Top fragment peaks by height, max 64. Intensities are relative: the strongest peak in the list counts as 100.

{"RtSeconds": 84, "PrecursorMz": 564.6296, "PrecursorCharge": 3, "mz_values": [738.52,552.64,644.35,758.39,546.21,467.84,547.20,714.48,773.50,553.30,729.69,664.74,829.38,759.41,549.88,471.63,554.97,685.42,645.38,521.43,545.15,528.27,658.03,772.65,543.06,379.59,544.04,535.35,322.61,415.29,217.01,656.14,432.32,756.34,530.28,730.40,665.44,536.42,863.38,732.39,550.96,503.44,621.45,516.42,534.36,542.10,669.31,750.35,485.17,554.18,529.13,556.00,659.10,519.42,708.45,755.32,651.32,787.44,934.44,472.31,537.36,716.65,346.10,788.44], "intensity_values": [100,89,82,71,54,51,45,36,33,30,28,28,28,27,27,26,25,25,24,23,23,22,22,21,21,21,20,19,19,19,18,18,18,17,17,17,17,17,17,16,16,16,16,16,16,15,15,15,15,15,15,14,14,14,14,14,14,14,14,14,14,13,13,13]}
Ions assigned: 644.35 (y6) | 758.39 (y7) | 829.38 (y8) | 415.29 (y8++) | 521.43 (y10++) | 738.52 (y14++) | 217.01 (b2) | 651.32 (b6) | 750.35 (b7) | 863.38 (b8) | 432.32 (b8++) | 934.44 (b9) | 467.84 (b9++) | 773.50 (b15++) | 530.28 (y5-NH3) | 346.10 (b3-H2O) | 546.21 (b5-H2O) | 732.39 (b7-H2O) | 645.38 (y6 isotope) | 759.41 (y7 isotope)
Suggested sequence: DTFSLSVLANPIEASK
Posterior probability: 99%
Monoisotopic mass: 1690.8778 Da
Measured neutral mass: 1690.867 Da
Residues the ladder does not order: D1-T2, F3-S6, P11-S15

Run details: The protease used was trypsin. Source instrument: LTQ Orbitrap Velos. Fragment masses are of low resolution, good to about 0.5 m/z.